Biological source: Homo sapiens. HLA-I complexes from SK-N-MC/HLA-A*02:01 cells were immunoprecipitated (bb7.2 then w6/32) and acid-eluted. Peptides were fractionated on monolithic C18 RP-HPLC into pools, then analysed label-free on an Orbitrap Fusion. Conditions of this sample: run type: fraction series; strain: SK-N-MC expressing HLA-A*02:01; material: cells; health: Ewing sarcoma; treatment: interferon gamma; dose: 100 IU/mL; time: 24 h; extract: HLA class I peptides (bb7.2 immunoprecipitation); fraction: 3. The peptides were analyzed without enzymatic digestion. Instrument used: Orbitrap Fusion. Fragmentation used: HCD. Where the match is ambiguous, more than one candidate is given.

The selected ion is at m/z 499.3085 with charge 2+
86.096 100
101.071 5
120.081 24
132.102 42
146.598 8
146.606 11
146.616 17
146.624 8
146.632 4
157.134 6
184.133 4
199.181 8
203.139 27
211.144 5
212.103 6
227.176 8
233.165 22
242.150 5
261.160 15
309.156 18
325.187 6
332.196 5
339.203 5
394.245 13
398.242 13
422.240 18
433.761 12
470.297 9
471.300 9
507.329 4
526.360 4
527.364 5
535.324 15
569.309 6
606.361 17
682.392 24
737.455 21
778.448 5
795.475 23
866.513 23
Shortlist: {"PIPNLIFAI": 0.65, "FLPPNLLAL": 0.20}
Identified fragments (best match):
- 86.096: imm. L/I
- 120.081: imm. F
- 132.102: y1
- 199.181: int. LI-CO
- 203.139: y2
- 211.144: b2
- 212.103: int. PN
- 227.176: int. LI
- 233.165: int. IF-CO
- 261.160: int. IF
- 325.187: int. IPN
- 332.196: y3-H2O
- 394.245: a4
- 422.240: b4
- 507.329: a5
- 535.324: b5
- 778.448: b7-NH3
- 795.475: b7
- 866.513: b8